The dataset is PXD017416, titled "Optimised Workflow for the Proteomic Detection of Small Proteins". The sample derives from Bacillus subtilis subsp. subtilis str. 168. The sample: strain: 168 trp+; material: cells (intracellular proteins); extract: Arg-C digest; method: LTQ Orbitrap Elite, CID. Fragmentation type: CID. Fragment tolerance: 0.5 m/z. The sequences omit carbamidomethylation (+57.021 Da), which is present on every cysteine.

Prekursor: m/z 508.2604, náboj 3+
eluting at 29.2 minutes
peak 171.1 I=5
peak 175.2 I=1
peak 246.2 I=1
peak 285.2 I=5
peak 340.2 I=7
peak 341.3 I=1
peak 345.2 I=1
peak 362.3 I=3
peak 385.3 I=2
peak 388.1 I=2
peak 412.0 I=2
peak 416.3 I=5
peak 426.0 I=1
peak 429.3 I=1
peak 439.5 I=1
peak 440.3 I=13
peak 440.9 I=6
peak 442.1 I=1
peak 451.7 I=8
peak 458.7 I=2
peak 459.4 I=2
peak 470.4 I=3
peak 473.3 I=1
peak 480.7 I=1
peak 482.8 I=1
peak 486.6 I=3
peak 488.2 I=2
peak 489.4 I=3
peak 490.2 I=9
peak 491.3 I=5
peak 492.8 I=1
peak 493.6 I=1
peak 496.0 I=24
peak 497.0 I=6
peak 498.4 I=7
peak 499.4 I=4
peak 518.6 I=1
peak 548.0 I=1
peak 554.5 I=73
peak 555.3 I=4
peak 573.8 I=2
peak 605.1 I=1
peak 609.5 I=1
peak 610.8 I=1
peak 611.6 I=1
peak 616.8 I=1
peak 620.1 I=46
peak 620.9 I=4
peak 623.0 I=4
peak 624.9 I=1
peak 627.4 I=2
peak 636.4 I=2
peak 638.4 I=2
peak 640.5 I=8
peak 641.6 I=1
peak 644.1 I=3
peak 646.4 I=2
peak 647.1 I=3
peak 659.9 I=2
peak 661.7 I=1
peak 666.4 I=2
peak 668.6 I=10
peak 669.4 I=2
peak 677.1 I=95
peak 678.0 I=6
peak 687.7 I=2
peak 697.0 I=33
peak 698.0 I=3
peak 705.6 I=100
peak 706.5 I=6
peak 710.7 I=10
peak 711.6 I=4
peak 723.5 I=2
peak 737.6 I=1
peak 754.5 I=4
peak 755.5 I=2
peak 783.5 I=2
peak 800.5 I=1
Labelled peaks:
  171.1 b2
  285.2 b3
  416.3 b4
  440.3 y8²⁺
  451.7 y12³⁺
  490.2 y4-H2O
  496.0 y9-H2O²⁺
  554.5 y10²⁺
  620.1 y11²⁺
  677.1 y12²⁺
  705.6 y13²⁺
  723.5 y6
Candidate sequences:
#1 LGNMVEGVSKGFER (secure, 99%)
Modifications: none; Chemical formula: C65H107N19O21S; Theoretical neutral mass: 1521.7610 Da; Matched intensity: 65%; Cleavages seen: 6 of 13; From protein: Large ribosomal subunit protein uL6 (rplF, P46898); Protein's organism: Bacillus subtilis; Neutral mass: 1521.759 Da; Termini: one end was not made by the enzyme; Order not fixed by the main ion series: V5-E6, G7-V8, S9-R14